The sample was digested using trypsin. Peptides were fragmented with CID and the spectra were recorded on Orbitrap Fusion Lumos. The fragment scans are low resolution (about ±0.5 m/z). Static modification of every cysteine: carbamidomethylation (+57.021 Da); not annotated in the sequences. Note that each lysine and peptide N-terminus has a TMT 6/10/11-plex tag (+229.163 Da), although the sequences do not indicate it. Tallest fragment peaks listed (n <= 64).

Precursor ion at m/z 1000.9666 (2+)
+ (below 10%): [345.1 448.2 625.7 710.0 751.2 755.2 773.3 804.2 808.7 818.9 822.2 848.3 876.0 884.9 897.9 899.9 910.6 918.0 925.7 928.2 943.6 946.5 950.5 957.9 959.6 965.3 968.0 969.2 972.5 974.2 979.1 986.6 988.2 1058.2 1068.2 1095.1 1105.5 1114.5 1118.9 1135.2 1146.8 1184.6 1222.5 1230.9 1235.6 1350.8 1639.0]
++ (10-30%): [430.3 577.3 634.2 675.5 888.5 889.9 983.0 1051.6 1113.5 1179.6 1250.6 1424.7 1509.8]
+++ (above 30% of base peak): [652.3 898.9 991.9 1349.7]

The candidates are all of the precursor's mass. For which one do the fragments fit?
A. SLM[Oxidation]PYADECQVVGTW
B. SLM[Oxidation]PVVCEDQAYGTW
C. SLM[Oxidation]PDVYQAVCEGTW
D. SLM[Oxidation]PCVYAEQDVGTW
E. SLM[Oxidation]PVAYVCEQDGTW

Candidate C, SLM[Oxidation]PDVYQAVCEGTW.

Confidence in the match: high
Marked peaks:
y5+ 652.3
y7+ 822.2
y8+ 950.5
y9+ 1113.5
y12+ 1424.7
b2+ 430.3
b3+ 577.3
b6+ 888.5
b7+ 1051.6
b8+ 1179.6
b9+ 1250.6
b10+ 1349.7
b11+ 1509.8
b12+ 1639.0
y5-H2O+ 634.2
precursor-H2O++ 991.9
y9+ 13C 1114.5
b10+ 13C 1350.8